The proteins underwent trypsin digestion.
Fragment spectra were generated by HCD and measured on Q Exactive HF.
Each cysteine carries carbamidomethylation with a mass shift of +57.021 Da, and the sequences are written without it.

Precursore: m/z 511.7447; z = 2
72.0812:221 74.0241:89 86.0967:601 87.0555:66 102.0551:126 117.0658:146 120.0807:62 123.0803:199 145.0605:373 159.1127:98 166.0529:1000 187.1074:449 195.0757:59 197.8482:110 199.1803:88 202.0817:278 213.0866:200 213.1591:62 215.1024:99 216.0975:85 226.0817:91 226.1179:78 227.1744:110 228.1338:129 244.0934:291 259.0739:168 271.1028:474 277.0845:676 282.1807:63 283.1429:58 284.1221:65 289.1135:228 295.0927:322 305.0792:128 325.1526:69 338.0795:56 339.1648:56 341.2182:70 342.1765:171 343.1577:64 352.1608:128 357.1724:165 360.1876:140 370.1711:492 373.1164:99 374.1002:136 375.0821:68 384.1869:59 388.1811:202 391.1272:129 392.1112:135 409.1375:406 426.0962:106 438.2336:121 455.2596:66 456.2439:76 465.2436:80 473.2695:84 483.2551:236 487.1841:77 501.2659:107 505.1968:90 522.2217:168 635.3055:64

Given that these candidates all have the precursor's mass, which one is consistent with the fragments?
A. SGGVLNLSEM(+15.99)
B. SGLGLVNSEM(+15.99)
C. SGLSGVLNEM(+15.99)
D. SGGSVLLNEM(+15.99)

D, sequence SGGSVLLNEM(+15.99). Matched b and y ions stand at 4 for A, 3 for B, 6 for C and 10 for D.

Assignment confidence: high, 99%
Peak annotations: immonium V 72.0812 | immonium L/I 86.0967 | immonium N 87.0555 | immonium E 102.0551 | a2 117.0658 | b2 145.0605 | int SV-CO 159.1127 | y1 166.0529 | int SV 187.1074 | int LL-CO 199.1803 | b3 202.0817 | int VL 213.1591 | int NE-CO 216.0975 | int NE-H2O 226.0817 | int LL 227.1744 | int LN 228.1338 | int NE 244.0934 | b4-H2O 271.1028 | y2-H2O 277.0845 | b4 289.1135 | y2 295.0927 | int LLN 341.2182 | a5 360.1876 | b5-H2O 370.1711 | b5 388.1811 | y3-H2O 391.1272 | y3-NH3 392.1112 | y3 409.1375 | a6 473.2695 | b6-H2O 483.2551 | b6 501.2659 | y4-NH3 505.1968 | y4 522.2217 | y5 635.3055